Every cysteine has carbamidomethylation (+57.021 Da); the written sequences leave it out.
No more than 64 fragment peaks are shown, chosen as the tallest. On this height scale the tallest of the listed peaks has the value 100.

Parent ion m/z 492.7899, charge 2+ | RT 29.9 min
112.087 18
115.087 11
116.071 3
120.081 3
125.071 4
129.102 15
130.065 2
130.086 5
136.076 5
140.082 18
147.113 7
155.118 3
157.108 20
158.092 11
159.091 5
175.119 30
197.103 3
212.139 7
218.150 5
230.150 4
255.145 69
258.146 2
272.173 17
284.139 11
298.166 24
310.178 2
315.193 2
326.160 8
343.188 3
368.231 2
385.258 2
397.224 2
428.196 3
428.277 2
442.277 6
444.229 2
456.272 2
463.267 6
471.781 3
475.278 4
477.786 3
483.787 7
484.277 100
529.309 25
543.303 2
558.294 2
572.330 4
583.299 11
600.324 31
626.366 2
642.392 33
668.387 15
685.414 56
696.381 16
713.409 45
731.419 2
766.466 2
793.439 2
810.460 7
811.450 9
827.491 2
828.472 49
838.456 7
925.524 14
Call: RWISGLPR
Certainty: 99%
Also possible: n/a
Modifications: none
Chemical formula: C45H73N15O10
Monoisotopic mass: 983.5665 Da
Error: -1.3 ppm
Measured neutral mass: 983.565 Da
Stretches of unproven order: none
Ions assigned: {"imm. R-NH3": 112.087, "y(1)-H2O": 157.108, "y(1)-NH3": 158.092, "imm. W": 159.091, "y(1)": 175.119, "y(2)-NH3": 255.145, "ISG internal": 258.146, "y(2)": 272.173, "a(2)": 315.193, "b(2)-NH3": 326.160, "b(2)": 343.188, "y(3)-NH3": 368.231, "y(3)": 385.258, "b(7)-NH3^2": 397.224, "a(3)": 428.277, "y(4)": 442.277, "b(3)": 456.272, "precursor-H2O^2": 483.787, "precursor-NH3^2": 484.277, "y(5)": 529.309, "b(4)": 543.303, "a(5)": 572.330, "b(5)-NH3": 583.299, "b(5)": 600.324, "y(6)": 642.392, "a(6)": 685.414, "b(6)-NH3": 696.381, "b(6)": 713.409, "b(7)-NH3": 793.439, "b(7)": 810.460, "y(7)-NH3": 811.450, "y(7)": 828.472}

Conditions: Conditions of this sample: run type: standard. MS2 fragmentation method: HCD. Origin: chemical peptide synthesis.